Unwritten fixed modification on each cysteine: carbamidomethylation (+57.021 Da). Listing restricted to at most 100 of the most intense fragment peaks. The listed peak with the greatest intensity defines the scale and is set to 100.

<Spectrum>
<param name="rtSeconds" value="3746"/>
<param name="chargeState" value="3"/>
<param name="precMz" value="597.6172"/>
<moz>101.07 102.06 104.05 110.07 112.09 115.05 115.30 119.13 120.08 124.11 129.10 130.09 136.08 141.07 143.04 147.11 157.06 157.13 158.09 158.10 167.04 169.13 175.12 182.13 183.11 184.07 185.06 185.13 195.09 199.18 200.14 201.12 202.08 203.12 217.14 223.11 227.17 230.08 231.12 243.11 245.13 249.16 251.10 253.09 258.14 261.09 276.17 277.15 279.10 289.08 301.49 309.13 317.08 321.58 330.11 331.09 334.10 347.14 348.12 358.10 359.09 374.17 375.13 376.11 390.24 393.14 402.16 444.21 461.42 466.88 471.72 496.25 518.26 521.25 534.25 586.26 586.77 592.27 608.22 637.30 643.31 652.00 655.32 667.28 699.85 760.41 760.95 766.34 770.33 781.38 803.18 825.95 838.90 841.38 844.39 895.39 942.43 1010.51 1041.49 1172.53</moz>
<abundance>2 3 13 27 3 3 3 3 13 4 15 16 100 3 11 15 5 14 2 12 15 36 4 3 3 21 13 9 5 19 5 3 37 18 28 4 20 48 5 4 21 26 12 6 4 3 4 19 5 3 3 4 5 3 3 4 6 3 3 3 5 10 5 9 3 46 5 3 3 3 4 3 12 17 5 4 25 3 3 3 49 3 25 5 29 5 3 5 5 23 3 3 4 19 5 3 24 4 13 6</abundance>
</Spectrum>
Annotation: 147.11 y1, 518.26 y5, 655.32 y6, 770.33 y7, 841.38 y8, 942.43 y9, 471.72 y9^2, 1041.49 y10, 521.25 y10^2, 1172.53 y11, 586.77 y11^2, 643.31 y12^2, 699.85 y13^2, 781.38 y14^2, 838.90 y15^2, 230.08 b2, 393.14 b3, 637.30 b11^2, 129.10 y1-H2O, 130.09 y1-NH3, 258.14 y2-H2O, 444.21 y4-NH3, 375.13 b3-H2O, 376.11 b3-NH3, 202.08 a2, 183.11 internal VT-H2O, 195.09 internal HG, 199.18 internal IL-CO, 201.12 internal VT, 203.12 internal MV-CO, 217.14 internal LM-CO, 227.17 internal IL, 231.12 internal MV, 243.11 internal GNA, 245.13 internal LM, 249.16 internal YI-CO, 251.10 internal DY-CO, 253.09 internal DH, 277.15 internal YI, 279.10 internal DY, 309.13 internal HGN, 390.24 internal YIL, 102.06 imm E, 104.05 imm M, 110.07 imm H, 136.08 imm Y
Top hit: NDYILMVTADHGNAEK (99%)
Calculated monoisotopic mass: 1789.8305 Da; Intensity explained: 72%; Neutral mass: 1789.830 Da; Order taken from the database: G12-E15

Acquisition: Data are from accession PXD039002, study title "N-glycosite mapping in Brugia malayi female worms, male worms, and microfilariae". Sampled organism(s): Brugia malayi. Sample details: material: whole worms; time: adult female; treatment: PNGase F deglycosylation in 18O water; extract: total tryptic peptides (no enrichment). The digest was prepared with trypsin. Fragmentation: HCD; instrument: Q Exactive.